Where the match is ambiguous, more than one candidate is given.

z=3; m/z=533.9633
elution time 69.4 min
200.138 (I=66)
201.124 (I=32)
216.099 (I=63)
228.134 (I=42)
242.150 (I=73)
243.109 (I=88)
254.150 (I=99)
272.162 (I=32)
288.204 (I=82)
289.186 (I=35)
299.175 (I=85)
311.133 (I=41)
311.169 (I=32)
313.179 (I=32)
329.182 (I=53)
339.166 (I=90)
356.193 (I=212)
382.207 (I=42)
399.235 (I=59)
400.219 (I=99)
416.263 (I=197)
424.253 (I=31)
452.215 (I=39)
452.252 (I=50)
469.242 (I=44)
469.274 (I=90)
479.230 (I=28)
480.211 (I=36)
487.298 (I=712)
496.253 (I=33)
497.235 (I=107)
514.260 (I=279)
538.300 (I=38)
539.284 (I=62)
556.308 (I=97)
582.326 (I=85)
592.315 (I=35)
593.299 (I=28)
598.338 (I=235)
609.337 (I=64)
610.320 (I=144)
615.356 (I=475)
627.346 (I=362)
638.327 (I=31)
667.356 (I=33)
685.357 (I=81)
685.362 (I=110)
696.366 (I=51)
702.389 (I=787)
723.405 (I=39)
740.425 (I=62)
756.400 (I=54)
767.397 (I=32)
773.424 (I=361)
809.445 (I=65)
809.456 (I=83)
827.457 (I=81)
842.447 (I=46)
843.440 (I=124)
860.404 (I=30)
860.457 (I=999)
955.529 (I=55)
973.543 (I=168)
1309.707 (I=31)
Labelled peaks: 860.46 = y8; 702.39 = y6; 487.30 = y4; 615.36 = y5; 627.35 = b6; 773.42 = y7; 514.26 = b5; 598.34 = y5-NH3; 356.19 = int(LQN); 416.26 = y3; 973.54 = y9; 610.32 = b6-NH3; 843.44 = y8-NH3; 685.36 = y6-NH3; 497.24 = b5-NH3; 254.15 = b3-H2O; 400.22 = b4; 469.27 = int(LQNL); 243.11 = int(QN); 809.46 = b8-H2O; 288.20 = y2; 827.46 = b8; 242.15 = int(LQ); 200.14 = int(NL-CO); 609.34 = b6-H2O; 216.10 = int(SQ); 740.43 = b7; 399.24 = y3-NH3; 955.53 = y9-H2O; 756.40 = y7-NH3; 329.18 = int(SLQ); 842.45 = y8-H2O; 228.13 = int(NL); 382.21 = b4-H2O; 723.41 = b7-NH3; 496.25 = b5-H2O; 201.12 = int(SL); 272.16 = b3; 311.17 = int(SLQ-H2O)
Candidate: ASLQNLLSASQAQLR
Posterior probability: 99%
Modified residues: none; Elemental formula: C67H118N22O23; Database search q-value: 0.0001; Protein's organism: Rattus norvegicus

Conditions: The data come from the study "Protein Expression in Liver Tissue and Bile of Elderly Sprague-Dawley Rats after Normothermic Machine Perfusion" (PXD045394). Organism of origin: Rattus norvegicus. Experimental condition: strain: Sprague-Dawley; material: liver tissue. The peptides result from digestion with trypsin. Spectrometer: impact II.